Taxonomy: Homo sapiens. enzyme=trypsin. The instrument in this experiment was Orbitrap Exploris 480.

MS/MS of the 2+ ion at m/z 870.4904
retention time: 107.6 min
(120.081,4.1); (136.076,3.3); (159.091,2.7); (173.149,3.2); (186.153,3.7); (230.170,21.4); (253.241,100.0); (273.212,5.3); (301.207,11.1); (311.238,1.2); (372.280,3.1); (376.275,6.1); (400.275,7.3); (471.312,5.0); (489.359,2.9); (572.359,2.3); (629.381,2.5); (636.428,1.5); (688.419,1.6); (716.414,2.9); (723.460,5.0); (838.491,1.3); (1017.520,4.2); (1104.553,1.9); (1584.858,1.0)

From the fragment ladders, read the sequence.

The neutral mass of the precursor (m/z 870.4904, 2+) is 1738.966 Da.

The y ions, taken from the C-terminus, build up from water plus a proton (19.018):
y1 376.275: +357.257 = K(+229.16)
y2 489.359: +113.084 = L/I
y3 636.428: +147.069 = F
y4 723.460: +87.032 = S
y5 838.491: +115.031 = D
Interval from the last y ion to the full peptide (MH+): 901.48 = a gap, left open

Starting from a proton (1.007), the b series reads from the N-terminus:
b1 301.207: +300.200 = A with the terminal +229.16
b2 400.275: +99.068 = V
b3 471.312: +71.037 = A
b4 572.359: +101.047 = T
b5 629.381: +57.022 = G
b6 716.414: +87.033 = S
b8 1017.520: +301.106 = a mass that would fit D + W
b9 1104.553: +87.033 = S
Difference between MH+ less water and the last b ion: 617.41 = a gap, left open

Joining the ladders at b 716.414 and y 838.491: 186.08 = W

The peptide assignment is [TMT6plex]-AVATGSWDSFLK[TMT6plex], for which the calculated mass is 1738.966 Da. Note that the steps do not separate L from I.

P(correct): 99%
Ions assigned:
230.170	intact tag
301.207	b(1)
400.275	b(2)
376.275	y(1)
273.212	a(1)
471.312	b(3)
723.460	y(4)
1017.520	b(8)
120.081	F immonium
372.280	a(2)
489.359	y(2)
716.414	b(6)
159.091	W immonium
629.381	b(5)
572.359	b(4)
1104.553	b(9)
688.419	a(6)
636.428	y(3)
838.491	y(5)